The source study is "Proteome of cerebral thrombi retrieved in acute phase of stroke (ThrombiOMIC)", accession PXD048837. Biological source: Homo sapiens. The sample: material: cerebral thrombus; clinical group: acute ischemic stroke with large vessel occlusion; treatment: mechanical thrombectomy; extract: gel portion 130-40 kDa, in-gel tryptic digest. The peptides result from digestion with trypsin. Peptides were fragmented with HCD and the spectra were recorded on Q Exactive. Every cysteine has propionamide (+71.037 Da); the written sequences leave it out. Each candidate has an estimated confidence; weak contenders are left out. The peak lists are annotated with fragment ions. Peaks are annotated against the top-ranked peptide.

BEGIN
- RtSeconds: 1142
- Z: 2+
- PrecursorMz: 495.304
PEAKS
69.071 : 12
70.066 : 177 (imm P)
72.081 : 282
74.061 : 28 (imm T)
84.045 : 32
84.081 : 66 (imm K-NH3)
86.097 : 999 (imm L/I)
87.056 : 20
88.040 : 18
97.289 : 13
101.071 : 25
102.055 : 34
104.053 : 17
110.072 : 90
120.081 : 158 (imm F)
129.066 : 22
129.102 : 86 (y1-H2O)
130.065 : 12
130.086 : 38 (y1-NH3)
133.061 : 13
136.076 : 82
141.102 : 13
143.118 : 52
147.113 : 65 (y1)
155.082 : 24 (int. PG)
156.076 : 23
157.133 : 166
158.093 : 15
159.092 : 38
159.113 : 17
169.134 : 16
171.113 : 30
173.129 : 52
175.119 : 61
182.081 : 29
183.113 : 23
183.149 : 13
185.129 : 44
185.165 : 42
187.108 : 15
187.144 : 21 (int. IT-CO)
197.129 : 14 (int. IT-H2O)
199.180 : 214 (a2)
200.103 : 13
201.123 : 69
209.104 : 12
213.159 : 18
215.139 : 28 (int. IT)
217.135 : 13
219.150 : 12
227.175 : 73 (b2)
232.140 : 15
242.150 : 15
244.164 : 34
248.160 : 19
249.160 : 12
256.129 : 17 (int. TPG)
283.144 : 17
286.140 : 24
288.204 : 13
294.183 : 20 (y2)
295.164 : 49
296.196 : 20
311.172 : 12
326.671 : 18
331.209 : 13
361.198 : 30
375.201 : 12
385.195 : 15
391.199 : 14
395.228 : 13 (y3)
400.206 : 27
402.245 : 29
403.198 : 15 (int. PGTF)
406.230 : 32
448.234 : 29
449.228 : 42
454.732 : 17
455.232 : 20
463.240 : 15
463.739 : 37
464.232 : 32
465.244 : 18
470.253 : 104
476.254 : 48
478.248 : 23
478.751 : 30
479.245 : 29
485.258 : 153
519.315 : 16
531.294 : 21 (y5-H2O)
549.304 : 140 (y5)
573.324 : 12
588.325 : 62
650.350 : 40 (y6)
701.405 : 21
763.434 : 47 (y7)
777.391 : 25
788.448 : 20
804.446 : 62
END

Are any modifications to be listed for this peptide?
Negative.

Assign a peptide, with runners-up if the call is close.
LIITPGTFK (prob. 99%)

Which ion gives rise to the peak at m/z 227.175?
m/z 227.175, ion b2, the first 2 residues (LI), charge 1+.